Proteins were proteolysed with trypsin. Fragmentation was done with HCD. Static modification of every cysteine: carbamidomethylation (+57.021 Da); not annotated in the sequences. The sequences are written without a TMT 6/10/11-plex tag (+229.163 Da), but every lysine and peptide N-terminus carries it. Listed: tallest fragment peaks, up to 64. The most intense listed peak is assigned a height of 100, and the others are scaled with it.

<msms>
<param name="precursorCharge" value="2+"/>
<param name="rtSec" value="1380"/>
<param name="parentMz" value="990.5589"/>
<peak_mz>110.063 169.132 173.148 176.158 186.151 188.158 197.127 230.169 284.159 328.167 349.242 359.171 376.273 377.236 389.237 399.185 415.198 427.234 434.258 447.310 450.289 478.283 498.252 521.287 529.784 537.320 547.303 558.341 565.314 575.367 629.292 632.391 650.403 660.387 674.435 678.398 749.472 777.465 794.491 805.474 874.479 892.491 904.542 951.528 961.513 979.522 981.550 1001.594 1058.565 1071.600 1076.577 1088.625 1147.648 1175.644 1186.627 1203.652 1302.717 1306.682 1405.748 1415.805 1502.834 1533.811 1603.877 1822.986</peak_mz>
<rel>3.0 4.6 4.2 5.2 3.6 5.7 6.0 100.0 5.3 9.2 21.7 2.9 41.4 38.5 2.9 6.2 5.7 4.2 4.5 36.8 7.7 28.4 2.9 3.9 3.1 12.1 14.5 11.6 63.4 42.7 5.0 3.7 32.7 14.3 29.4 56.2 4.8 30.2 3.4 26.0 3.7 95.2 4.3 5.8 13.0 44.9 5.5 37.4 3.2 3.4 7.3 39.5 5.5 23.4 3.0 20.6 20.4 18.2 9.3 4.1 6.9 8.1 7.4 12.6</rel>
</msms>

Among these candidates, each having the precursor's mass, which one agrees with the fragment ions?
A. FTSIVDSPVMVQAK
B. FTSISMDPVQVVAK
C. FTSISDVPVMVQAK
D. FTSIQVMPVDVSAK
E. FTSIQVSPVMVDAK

Option A: FTSIVDSPVMVQAK.

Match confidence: 0.99
Ion assignments: 169.132 is int. PV-CO, 197.127 is int. PV, 230.169 is cleaved tag, 284.159 is int. SPV, 328.167 is int. PVM, 349.242 is a1, 359.171 is int. MVQ, 376.273 is y1, 377.236 is b1, 399.185 is int. VDSP, 415.198 is int. SPVM, 427.234 is int. PVMV, 447.310 is y2, 450.289 is a2, 478.283 is b2, 537.320 is a3, 547.303 is b3-H2O, 558.341 is y3-NH3, 565.314 is b3, 575.367 is y3, 650.403 is a4, 660.387 is b4-H2O, 674.435 is y4, 678.398 is b4, 749.472 is a5, 777.465 is b5, 805.474 is y5, 874.479 is b6-H2O, 892.491 is b6, 904.542 is y6, 951.528 is a7, 961.513 is b7-H2O, 979.522 is b7, 981.550 is precursor-H2O 2+, 1001.594 is y7, 1058.565 is b8-H2O, 1071.600 is y8-NH3, 1076.577 is b8, 1088.625 is y8, 1147.648 is a9, 1175.644 is b9, 1186.627 is y9-NH3, 1203.652 is y9, 1302.717 is y10, 1306.682 is b10, 1405.748 is b11, 1415.805 is y11, 1502.834 is y12, 1533.811 is b12, 1603.877 is y13